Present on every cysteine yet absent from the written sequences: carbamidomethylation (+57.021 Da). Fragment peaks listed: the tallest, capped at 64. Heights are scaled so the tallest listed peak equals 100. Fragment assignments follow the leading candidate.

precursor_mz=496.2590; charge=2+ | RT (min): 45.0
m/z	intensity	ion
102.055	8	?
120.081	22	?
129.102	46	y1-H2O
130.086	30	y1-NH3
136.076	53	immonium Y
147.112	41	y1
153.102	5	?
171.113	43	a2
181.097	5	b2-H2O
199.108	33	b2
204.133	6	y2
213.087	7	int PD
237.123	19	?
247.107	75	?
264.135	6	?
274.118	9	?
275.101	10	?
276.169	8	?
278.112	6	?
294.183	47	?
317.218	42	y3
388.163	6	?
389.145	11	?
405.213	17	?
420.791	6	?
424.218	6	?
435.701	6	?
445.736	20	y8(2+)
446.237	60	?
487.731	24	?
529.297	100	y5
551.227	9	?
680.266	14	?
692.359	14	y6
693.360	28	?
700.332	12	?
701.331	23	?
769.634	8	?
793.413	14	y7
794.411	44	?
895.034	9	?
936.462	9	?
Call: TPTYPDLGK
Match probability: 99%
Precursor error: +1.2 ppm; Cleavages seen: 7 of 8; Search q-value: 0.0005; Protein match: GH26960p (Porin2, Q9VKP2); Observed mass: 990.503 Da

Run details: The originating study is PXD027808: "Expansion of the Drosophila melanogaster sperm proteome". The material is from Drosophila melanogaster. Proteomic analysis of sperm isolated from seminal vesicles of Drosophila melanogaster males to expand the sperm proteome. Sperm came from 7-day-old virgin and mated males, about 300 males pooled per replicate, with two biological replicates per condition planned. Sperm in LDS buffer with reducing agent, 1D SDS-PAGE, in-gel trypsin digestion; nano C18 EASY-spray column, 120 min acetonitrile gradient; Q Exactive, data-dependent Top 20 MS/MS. The protease used was trypsin. Measurements were performed with Q Exactive as the instrument.